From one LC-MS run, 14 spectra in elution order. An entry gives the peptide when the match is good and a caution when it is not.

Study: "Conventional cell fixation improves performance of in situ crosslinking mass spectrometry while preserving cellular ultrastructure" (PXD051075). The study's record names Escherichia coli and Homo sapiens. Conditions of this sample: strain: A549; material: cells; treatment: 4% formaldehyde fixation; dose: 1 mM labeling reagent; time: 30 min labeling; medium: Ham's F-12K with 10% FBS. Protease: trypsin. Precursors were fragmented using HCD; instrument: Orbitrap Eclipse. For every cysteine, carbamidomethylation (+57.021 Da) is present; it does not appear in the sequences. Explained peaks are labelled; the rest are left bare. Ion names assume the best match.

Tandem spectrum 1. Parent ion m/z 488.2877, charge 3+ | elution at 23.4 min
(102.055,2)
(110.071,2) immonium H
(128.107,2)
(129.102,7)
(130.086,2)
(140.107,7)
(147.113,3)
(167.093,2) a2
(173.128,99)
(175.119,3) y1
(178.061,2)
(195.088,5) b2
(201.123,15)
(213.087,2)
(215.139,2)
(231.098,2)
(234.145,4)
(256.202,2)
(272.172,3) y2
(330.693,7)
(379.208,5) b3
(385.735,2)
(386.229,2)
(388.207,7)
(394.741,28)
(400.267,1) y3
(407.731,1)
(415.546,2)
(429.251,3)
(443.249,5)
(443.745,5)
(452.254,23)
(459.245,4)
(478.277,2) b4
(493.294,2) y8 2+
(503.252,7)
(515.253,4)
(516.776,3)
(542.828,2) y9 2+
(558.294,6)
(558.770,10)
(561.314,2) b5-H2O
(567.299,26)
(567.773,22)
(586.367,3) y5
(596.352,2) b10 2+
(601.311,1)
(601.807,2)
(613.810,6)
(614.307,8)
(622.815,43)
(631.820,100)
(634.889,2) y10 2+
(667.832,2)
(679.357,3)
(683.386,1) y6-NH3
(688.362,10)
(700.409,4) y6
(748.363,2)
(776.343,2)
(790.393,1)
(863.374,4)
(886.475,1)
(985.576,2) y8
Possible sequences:
* GHK[Propionyl]VTK[Propionyl]NVSKPR | about even

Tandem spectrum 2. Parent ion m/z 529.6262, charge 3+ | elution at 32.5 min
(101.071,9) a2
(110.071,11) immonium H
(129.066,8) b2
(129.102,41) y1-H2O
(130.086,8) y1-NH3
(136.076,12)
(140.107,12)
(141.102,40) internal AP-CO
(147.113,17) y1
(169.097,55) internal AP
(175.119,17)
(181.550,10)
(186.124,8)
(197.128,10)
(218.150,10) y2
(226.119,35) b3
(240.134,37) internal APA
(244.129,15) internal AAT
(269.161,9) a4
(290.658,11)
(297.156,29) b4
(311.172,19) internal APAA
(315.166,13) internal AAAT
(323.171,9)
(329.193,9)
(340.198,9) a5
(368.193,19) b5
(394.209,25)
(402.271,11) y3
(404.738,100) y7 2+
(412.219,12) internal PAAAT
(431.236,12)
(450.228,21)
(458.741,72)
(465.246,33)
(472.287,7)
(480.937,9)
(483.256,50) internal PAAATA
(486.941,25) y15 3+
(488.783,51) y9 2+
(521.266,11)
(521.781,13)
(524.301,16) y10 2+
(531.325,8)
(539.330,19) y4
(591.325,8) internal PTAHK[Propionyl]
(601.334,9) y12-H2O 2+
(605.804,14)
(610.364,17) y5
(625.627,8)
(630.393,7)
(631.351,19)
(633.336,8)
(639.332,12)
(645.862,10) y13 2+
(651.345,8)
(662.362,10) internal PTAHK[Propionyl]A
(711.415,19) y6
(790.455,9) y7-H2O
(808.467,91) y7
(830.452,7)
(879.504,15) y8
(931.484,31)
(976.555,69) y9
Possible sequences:
* GAPAAATAPAPTAHK[Propionyl]AK | highly likely

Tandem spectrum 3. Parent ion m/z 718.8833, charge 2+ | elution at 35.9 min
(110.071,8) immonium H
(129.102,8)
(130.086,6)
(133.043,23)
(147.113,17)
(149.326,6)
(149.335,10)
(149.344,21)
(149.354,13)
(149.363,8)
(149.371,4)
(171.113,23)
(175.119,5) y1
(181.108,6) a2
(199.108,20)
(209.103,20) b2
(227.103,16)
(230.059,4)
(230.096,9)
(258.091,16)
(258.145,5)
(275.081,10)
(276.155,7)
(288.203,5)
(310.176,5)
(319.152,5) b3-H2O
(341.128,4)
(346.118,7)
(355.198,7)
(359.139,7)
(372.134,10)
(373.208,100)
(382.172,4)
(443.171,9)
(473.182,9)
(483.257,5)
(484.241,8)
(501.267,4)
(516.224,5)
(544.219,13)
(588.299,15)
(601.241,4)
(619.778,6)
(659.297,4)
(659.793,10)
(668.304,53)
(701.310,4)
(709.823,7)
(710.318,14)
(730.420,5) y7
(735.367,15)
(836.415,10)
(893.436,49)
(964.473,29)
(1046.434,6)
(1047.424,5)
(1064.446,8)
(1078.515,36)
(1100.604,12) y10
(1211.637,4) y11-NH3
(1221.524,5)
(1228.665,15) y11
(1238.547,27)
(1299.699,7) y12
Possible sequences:
* HAQGEK[Propionyl]TAGINVR | about even

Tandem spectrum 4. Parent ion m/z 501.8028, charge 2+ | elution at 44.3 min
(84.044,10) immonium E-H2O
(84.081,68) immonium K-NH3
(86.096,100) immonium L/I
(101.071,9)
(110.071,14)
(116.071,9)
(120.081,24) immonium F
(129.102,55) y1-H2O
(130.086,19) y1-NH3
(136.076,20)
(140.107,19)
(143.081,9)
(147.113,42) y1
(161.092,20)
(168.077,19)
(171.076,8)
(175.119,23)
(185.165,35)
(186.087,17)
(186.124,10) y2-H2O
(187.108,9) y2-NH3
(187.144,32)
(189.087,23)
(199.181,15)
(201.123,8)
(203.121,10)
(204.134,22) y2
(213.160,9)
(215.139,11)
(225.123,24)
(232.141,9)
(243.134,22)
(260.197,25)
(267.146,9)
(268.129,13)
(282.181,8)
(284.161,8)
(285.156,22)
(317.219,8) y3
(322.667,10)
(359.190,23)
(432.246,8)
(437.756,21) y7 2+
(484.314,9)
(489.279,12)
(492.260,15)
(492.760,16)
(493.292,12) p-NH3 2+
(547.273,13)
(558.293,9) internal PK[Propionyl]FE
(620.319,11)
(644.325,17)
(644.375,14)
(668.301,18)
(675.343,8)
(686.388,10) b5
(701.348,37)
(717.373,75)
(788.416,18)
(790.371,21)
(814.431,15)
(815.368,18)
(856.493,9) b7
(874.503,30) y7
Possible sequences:
* KPK[Propionyl]FELGK | more likely than not

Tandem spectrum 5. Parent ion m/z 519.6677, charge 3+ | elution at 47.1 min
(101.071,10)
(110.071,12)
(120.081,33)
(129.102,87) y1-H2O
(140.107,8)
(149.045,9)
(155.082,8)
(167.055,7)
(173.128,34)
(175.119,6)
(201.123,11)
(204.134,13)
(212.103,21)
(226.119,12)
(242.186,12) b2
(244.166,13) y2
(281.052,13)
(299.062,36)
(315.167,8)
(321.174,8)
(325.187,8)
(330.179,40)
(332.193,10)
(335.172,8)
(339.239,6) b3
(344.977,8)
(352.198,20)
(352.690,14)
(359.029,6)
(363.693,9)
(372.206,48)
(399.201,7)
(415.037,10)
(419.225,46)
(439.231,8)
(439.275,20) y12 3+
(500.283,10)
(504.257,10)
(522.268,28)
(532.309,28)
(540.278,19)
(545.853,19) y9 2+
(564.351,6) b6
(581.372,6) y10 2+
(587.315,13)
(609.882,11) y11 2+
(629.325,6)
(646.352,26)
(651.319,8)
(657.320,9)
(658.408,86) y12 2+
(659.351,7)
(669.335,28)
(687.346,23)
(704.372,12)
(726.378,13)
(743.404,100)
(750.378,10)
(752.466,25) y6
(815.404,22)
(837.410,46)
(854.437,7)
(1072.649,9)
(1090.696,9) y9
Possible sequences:
* LKPGAPLKPK[Propionyl]LNPK | more likely than not

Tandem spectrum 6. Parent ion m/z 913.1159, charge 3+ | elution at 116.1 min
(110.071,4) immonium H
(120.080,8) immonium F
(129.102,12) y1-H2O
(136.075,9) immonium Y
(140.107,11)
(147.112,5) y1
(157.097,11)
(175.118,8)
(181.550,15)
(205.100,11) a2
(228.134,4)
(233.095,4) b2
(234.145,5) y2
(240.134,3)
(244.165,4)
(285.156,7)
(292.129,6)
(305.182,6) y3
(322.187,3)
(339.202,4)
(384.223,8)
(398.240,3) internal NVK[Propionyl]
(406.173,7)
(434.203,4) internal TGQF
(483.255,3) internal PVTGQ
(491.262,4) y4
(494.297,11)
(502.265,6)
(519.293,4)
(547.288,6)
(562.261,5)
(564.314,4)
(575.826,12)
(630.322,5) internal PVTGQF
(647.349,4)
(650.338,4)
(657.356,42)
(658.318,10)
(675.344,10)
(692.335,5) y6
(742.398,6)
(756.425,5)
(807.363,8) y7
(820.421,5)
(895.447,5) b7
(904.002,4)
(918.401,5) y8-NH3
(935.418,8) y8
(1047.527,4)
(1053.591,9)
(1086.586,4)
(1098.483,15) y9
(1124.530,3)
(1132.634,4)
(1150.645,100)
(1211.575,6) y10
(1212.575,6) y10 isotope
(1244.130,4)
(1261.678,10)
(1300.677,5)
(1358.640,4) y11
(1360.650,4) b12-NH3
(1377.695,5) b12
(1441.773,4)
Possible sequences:
* TMQNVK[Propionyl]HPVTGQFLYQDSNWASK via the M+2 peak | highly likely

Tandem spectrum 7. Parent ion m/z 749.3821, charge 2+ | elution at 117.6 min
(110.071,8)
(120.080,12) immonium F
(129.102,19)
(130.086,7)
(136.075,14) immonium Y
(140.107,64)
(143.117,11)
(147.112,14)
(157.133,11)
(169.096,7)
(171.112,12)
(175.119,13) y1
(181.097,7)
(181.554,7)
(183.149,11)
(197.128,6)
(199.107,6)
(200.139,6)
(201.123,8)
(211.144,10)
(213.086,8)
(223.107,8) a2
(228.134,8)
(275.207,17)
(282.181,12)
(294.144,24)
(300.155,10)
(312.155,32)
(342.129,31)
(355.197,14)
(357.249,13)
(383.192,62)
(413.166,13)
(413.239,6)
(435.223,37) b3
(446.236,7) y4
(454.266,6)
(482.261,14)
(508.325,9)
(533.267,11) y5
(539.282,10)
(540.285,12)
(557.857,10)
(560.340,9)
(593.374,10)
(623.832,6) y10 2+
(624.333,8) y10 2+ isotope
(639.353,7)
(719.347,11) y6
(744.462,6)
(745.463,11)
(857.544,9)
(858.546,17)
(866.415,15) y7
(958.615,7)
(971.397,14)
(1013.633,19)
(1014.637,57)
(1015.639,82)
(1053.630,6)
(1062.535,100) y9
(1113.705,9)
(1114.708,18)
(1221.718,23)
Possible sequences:
* SYK[Propionyl]PVFWSPSSR via the M+1 peak | highly likely

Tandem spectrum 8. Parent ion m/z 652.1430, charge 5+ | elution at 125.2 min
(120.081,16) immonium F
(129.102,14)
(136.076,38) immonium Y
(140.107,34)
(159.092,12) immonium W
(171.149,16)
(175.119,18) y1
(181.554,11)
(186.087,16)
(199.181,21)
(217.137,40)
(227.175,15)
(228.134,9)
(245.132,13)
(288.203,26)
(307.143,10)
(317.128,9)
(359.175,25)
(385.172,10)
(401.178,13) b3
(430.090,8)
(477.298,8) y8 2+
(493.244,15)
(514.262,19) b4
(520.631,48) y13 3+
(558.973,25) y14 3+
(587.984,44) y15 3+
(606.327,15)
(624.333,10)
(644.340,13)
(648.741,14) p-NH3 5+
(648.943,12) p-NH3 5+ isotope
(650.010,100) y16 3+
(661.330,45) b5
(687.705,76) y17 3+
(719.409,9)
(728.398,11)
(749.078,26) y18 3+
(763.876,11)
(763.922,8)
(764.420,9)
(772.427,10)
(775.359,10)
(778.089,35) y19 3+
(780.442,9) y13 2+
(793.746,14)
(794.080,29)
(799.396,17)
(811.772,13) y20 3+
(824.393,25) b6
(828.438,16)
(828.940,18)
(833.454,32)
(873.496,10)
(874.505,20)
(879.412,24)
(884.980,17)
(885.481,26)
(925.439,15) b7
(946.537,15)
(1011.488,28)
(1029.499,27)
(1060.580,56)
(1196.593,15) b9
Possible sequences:
* REDIFYTSK[Propionyl]LWSN[Deamidated]SHRPELVRPALER | about even

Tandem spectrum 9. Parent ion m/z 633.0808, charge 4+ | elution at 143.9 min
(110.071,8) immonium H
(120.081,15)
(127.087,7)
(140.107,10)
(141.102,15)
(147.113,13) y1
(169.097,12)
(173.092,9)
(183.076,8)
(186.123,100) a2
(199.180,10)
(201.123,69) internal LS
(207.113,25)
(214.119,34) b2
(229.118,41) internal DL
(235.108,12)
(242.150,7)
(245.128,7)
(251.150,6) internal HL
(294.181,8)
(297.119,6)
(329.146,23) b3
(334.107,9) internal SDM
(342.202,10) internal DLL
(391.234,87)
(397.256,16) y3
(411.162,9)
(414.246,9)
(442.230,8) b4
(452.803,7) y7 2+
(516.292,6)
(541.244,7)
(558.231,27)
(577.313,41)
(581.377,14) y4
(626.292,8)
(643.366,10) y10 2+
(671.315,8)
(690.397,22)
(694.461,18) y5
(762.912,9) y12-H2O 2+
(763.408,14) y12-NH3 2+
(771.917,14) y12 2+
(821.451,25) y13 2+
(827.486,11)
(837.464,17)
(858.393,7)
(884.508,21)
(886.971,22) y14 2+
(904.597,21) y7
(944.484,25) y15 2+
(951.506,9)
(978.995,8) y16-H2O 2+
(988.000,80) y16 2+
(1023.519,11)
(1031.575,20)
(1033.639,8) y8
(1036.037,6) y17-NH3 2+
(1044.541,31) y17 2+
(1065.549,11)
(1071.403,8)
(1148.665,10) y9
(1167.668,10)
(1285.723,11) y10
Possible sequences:
* NVDLLSDMVQEHDEPILK[Propionyl]HLK | highly likely

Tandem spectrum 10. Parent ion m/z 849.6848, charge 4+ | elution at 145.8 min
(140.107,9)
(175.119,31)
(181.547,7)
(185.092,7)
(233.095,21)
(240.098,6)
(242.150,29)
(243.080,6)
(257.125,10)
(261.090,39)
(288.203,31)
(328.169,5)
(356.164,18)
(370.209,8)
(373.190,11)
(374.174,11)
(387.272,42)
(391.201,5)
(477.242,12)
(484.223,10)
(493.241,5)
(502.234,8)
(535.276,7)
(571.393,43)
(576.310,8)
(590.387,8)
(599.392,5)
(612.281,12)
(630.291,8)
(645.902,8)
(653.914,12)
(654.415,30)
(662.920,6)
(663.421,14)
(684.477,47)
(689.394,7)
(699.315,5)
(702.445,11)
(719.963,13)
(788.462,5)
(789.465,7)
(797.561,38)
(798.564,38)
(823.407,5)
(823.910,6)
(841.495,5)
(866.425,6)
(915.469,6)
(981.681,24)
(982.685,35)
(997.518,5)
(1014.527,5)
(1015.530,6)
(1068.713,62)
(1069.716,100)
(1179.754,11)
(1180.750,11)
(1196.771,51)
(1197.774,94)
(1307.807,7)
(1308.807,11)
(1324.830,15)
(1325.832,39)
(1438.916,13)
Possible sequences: no confident match

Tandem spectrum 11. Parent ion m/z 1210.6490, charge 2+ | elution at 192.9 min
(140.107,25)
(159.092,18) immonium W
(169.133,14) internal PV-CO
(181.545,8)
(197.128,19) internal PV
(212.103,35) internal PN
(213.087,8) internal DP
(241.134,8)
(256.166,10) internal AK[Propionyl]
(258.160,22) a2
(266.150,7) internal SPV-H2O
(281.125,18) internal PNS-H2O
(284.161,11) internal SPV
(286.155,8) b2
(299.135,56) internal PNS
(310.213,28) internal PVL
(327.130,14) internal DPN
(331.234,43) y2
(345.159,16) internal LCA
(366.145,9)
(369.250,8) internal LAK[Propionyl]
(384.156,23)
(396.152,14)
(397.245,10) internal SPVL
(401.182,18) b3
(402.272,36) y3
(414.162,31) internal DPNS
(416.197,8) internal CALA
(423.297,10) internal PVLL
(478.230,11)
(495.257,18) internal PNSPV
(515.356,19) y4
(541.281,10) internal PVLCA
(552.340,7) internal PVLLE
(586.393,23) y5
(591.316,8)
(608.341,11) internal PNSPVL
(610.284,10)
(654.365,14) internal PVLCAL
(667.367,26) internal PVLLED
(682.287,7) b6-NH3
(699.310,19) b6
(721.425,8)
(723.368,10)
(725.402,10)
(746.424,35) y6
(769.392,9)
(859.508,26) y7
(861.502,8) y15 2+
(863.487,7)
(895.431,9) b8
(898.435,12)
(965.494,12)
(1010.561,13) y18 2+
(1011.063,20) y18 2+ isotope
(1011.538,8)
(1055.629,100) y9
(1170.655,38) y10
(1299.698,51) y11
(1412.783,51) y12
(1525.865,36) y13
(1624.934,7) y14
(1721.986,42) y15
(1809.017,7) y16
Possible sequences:
* WVDPNSPVLLEDPVLCALAK[Propionyl]K | highly likely

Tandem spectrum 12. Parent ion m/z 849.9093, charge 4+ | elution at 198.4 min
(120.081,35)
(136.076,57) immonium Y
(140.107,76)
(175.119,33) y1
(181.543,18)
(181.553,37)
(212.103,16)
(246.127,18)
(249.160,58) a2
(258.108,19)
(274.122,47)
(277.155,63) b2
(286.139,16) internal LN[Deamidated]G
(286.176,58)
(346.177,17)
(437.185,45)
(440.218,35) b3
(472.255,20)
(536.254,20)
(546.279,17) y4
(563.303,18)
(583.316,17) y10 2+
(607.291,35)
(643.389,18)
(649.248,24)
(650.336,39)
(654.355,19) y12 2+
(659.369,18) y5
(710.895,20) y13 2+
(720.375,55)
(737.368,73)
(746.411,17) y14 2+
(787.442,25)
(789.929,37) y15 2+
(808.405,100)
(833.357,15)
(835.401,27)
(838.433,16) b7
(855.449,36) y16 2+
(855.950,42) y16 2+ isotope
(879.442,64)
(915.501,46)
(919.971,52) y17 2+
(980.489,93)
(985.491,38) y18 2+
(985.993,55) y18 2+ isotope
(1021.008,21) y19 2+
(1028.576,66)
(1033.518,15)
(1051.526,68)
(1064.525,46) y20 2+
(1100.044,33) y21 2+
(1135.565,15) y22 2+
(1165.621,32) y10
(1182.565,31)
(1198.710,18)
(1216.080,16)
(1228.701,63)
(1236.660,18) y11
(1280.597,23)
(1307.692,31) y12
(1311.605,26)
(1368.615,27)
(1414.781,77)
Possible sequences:
* LYYLN[Deamidated]GIECAASAMEMSAIAAHNAALLAYHR | highly likely

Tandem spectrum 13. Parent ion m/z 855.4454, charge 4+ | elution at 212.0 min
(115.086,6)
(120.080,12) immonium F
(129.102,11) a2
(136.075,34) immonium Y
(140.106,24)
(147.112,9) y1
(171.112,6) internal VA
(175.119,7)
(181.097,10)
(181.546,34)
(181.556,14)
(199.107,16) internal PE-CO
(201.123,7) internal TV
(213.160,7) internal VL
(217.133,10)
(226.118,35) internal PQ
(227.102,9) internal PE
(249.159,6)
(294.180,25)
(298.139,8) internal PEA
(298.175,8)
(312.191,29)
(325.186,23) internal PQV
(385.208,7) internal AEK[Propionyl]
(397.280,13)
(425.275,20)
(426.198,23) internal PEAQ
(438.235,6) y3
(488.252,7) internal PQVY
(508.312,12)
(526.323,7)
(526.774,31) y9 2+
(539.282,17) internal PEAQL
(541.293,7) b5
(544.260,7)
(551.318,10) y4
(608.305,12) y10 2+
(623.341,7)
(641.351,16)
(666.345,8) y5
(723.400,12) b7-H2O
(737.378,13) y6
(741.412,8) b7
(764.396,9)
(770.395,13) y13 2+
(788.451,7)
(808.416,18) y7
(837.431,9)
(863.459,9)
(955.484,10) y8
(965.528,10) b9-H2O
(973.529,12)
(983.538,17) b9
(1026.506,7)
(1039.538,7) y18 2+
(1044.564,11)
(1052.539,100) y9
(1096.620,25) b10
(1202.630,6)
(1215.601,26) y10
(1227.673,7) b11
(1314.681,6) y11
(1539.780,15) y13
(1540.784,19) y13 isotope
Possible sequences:
* GVAEK[Propionyl]TVLELMNPEAQLPQVYPFAADLYQK | highly likely

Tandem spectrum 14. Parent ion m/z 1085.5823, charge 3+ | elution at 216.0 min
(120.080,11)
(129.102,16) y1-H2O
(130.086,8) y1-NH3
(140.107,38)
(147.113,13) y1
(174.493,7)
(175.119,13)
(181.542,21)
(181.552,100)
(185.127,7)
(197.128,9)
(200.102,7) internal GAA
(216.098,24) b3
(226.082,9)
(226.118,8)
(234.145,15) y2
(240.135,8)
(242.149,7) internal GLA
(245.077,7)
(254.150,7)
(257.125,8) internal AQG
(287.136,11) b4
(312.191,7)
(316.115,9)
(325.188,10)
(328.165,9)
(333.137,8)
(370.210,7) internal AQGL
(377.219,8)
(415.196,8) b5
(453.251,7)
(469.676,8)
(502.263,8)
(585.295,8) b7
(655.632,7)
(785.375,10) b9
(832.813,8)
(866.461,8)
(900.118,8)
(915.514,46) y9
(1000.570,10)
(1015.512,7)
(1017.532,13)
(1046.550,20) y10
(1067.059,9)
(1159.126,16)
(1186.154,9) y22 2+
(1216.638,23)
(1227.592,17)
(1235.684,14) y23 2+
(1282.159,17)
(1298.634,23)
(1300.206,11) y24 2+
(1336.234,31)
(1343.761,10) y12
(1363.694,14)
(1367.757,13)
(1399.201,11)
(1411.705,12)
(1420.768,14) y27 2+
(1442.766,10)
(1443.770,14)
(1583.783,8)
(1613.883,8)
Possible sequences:
* SGAAQGLAEVMAGLGVEKLEK[Propionyl]LMPEIVATASK | less likely